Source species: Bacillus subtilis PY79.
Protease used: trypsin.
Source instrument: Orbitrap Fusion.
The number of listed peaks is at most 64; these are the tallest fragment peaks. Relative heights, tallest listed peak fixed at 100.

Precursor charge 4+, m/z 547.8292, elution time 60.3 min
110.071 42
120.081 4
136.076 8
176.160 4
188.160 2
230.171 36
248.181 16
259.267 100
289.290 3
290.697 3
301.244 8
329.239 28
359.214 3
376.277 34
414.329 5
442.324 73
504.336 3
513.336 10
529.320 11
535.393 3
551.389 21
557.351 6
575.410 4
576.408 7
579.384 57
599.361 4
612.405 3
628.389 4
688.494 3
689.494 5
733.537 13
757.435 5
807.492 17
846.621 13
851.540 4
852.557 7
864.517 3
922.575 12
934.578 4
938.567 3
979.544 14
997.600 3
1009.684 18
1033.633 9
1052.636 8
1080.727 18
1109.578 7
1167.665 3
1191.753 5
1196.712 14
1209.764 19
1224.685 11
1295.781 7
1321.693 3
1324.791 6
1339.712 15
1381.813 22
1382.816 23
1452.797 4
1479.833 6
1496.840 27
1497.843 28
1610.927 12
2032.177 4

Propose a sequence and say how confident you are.
(+229.16)-VLHLDGDEAYLK(+229.16)K(+229.16)
Confidence: confident, 99%
Also possible: none found

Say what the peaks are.
- 442.32: b2
- 579.38: b3
- 110.07: H immonium
- 230.17: tag ion
- 376.28: y1
- 1497.84: y9 iso1
- 329.24: b1
- 1496.84: y9
- 1382.82: y8 iso1
- 1381.81: y8
- 551.39: a3
- 1209.76: y6
- 1009.68: y4
- 1080.73: y5
- 807.49: b5
- 979.54: b7
- 733.54: y2
- 846.62: y3
- 136.08: Y immonium
- 301.24: a1
- 1324.79: y7
- 1191.75: y6-H2O
- 414.33: a2
- 864.52: b6